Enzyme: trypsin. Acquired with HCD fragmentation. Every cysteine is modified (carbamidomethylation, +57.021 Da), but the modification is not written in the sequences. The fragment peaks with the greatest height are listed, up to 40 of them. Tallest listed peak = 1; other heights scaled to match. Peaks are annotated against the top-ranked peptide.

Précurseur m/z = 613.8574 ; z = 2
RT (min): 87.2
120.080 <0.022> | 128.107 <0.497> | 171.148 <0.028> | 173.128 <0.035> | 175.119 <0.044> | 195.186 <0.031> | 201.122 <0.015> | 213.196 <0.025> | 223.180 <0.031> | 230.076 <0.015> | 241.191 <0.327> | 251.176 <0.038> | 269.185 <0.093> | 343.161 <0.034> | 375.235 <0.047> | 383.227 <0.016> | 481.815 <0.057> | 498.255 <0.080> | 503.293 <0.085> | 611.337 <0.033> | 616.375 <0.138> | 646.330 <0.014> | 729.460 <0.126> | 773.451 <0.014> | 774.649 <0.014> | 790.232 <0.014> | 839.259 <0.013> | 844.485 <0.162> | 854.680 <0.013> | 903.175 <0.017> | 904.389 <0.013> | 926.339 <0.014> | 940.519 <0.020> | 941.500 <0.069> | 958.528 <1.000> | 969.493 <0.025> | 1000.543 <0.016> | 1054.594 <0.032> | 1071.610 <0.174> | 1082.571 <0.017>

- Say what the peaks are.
  175.119: y1, 375.235: y3, 503.293: y4, 616.375: y5, 729.460: y6, 844.485: y7, 958.528: y8, 1071.610: y9, 269.185: b2, 383.227: b3, 498.255: b4, 611.337: b5, 940.519: y8-H2O, 941.500: y8-NH3, 1054.594: y9-NH3, 251.176: b2-H2O, 128.107: a1, 241.191: a2, 173.128: internal-SL-CO, 201.122: internal-SL, 230.076: internal-ND, 343.161: internal-IND

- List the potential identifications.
  [Acetyl]-IINDLLQSLR (99%)

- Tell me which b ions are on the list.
  b2, b3, b4 and b5.

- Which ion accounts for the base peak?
  The signal at m/z 958.528 is annotated y8: the last 8 residues (NDLLQSLR), charge 1+.